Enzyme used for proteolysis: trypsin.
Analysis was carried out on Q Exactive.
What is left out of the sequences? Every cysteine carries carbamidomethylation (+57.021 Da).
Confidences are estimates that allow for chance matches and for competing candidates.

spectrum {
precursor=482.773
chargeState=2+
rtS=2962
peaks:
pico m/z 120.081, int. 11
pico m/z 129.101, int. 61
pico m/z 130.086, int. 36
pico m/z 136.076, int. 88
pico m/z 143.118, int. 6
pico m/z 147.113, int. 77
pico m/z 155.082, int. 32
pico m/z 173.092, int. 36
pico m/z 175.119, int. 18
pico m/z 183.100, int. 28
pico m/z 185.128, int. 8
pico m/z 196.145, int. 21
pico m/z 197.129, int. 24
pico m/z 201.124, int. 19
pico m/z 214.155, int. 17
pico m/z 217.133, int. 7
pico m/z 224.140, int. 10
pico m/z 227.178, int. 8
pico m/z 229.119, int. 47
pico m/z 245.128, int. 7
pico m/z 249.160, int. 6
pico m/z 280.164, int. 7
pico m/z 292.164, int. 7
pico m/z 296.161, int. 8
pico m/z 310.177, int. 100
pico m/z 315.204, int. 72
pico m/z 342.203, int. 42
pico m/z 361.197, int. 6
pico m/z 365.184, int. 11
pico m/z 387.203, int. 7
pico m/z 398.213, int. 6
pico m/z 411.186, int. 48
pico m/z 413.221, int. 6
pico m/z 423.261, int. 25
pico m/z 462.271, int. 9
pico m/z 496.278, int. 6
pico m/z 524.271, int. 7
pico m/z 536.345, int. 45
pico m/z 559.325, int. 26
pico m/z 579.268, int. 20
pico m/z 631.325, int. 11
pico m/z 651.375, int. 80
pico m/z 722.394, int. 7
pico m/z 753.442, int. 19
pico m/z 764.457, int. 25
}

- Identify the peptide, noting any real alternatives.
  1. EALDLIYK | 99%

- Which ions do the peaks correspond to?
    130.09 y_1-NH3
  136.08 Imm-Y
  147.11 y_1
  173.09 a_2
  185.13 internal AL
  201.12 internal LD-CO
  227.18 internal LI
  229.12 internal LD
  292.16 y_2-H2O
  296.16 b_3-H2O
  310.18 y_2
  342.20 internal LDL
  411.19 b_4-H2O
  423.26 y_3
  524.27 b_5-H2O
  536.35 y_4
  651.38 y_5
  764.46 y_6

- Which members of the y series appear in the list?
  y1, y2, y3, y4, y5 and y6.

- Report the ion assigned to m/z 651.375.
  The ion y_5 accounts for m/z 651.375: the last 5 residues (DLIYK), charge 1+.